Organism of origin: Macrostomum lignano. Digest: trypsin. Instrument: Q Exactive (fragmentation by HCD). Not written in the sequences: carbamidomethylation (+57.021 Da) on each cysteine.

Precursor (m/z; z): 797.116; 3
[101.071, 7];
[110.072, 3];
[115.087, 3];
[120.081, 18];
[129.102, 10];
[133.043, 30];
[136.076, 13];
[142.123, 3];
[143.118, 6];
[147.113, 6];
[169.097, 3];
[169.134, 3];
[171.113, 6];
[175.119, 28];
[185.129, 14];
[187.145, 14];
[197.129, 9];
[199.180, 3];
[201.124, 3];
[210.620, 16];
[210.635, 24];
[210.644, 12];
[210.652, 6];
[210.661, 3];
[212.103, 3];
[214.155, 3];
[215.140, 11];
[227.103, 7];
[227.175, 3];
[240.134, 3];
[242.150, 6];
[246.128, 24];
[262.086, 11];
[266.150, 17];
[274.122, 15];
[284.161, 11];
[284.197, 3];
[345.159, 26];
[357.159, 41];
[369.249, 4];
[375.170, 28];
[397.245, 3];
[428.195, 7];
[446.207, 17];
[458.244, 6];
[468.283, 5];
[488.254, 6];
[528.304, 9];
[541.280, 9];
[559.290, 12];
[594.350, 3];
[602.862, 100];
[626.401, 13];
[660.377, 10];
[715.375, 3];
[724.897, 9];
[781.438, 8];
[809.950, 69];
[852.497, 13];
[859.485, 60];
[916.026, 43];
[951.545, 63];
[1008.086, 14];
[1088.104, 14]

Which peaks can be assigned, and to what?
175.119: y1 | 626.401: y6 | 852.497: y8 | 602.862: y11++ | 660.377: y12++ | 724.897: y13++ | 781.438: y14++ | 809.950: y15++ | 859.485: y16++ | 916.026: y17++ | 951.545: y18++ | 1008.086: y19++ | 1088.104: y20++ | 215.140: b2 | 375.170: b3 | 488.254: b4 | 559.290: b5 | 594.350: y11-NH3++ | 197.129: b2-H2O | 357.159: b3-H2O | 541.280: b5-H2O | 187.145: a2 | 143.118: internal GI-CO | 169.097: internal PA | 171.113: internal GI | 185.129: internal IA | 227.103: internal PE | 240.134: internal PAA | 246.128: internal CI-CO | 262.086: internal TC | 274.122: internal CI | 284.197: internal AIV | 345.159: internal CIA | 446.207: internal TCIA | 458.244: internal CIAI | 133.043: imm C(cam)

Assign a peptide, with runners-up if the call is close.
LTCIAIVGIEDPVRPEVPAAIR (0.99)

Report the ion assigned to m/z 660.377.
m/z 660.377 corresponds to y12++, i.e. the last 12 residues (DPVRPEVPAAIR), charge 2+.

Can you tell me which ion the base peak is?
The ion y11++ gives the peak at m/z 602.862; it corresponds to the last 11 residues (PVRPEVPAAIR), charge 2+.